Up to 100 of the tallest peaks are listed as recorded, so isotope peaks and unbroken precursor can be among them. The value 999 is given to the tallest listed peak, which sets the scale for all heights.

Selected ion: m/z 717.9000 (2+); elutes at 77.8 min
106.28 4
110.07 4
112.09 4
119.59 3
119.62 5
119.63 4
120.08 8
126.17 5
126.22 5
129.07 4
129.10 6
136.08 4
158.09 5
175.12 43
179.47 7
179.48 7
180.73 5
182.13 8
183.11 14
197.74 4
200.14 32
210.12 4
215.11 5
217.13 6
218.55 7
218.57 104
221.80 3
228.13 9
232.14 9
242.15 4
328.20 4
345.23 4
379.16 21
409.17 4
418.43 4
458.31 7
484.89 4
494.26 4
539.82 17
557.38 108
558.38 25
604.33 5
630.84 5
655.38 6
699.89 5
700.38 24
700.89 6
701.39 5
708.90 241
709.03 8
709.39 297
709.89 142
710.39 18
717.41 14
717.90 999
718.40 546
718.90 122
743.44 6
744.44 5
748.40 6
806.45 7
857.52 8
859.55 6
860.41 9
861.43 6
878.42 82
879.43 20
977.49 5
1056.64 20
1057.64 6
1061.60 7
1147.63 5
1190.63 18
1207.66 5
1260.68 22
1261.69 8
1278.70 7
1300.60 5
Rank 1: QVESLIADVLLGR plus a sodium ion in place of a proton (+21.982 Da), site not determined
P(correct): 90%
Protein match: Fat-body protein 1 (Fbp1, Q04691)
Location: 711-723
Taxon: Drosophila melanogaster
Peaks accounted for: 717.90: prec++ | 718.40: prec++ iso1 | 709.39: prec-NH3++ | 708.90: prec-H2O++ | 709.89: prec-NH3++ iso1 | 718.90: prec++ iso2 | 557.38: y5 | 878.42: b8 | 175.12: y1 | 200.14: a2 | 558.38: y5 iso1 | 1260.68: b12 | 379.16: b3 | 879.43: b8 iso1 | 1056.64: y10 | 710.39: prec-NH3++ iso2 | 1190.63: y11-NH3 | 860.41: b8-H2O | 228.13: b2 | 232.14: y2 | 1261.69: b12 iso1 | 458.31: y4 | 1057.64: y10 iso1 | 743.44: y7 | 655.38: y6-NH3 | 158.09: y1-NH3 | 977.49: b9 | 1207.66: y11 | 744.44: y7 iso1 | 215.11: y2-NH3 | 328.20: y3-NH3 | 210.12: b2-H2O | 112.09: Imm-R-NH3 | 345.23: y3

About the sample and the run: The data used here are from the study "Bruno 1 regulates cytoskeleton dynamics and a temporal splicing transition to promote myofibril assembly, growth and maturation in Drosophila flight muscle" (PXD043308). The origin of the sample is Drosophila melanogaster. Recorded for this sample: material: flight muscle. Cleavage enzyme: trypsin. For these measurements the instrument was Q Exactive HF and fragmentation was done by HCD.